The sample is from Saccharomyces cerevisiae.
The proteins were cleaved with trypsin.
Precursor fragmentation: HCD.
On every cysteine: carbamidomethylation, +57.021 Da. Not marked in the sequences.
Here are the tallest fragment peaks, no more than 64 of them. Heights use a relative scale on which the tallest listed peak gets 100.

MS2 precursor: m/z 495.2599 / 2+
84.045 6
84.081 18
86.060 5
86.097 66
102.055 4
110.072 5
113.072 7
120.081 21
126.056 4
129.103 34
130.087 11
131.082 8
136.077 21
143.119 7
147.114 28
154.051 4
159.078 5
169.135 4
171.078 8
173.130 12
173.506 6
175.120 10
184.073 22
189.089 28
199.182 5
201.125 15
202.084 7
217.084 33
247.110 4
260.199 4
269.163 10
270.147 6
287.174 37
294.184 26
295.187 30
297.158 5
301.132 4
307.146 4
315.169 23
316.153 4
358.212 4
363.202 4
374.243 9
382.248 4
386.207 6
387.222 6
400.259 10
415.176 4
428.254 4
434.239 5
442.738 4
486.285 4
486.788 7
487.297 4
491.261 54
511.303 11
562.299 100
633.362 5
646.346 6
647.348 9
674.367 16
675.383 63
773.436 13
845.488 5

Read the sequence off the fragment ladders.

The precursor ion (m/z 495.2599, charge 2+) has a neutral mass of 988.505 Da.

The y series is read from the C-terminus and starts from water plus a proton (19.018):
y1 147.114: +128.096 = K
y2 260.199: +113.085 = L/I
y3 374.243: +114.044 = N
y4 511.303: +137.060 = H
y5 674.367: +163.064 = Y
y6 773.436: +99.069 = V
Difference between MH+ and the last y ion: 216.08 = a gap (could be D + T, or E + S, in either order)

The b series is read from the N-terminus and starts from a proton (1.007):
b2 217.084: +216.077 = a gap (could be D + T, or E + S, in either order)
b3 316.153: +99.069 = V

Sequence with mass gaps: [gap 216.077]VYHNLK. I and L are not distinguished.

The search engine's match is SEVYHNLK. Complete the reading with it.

SE weighs 216.075, for the gap of 216.077.
The whole peptide comes to 988.498 Da, against 988.505 measured.

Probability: 0.99
Peak assignments:
- 86.097: imm(L/I)
- 129.103: y1-H2O
- 217.084: b2
- 147.114: y1
- 189.089: a2
- 136.077: imm(Y)
- 84.081: imm(K-NH3)
- 674.367: y5
- 773.436: y6
- 130.087: y1-NH3
- 511.303: y4
- 374.243: y3
- 84.045: imm(E-H2O)
- 387.222: y6 2+
- 110.072: imm(H)
- 102.055: imm(E)
- 260.199: y2
- 442.738: y7-H2O 2+
- 316.153: b3
- 415.176: int. YHN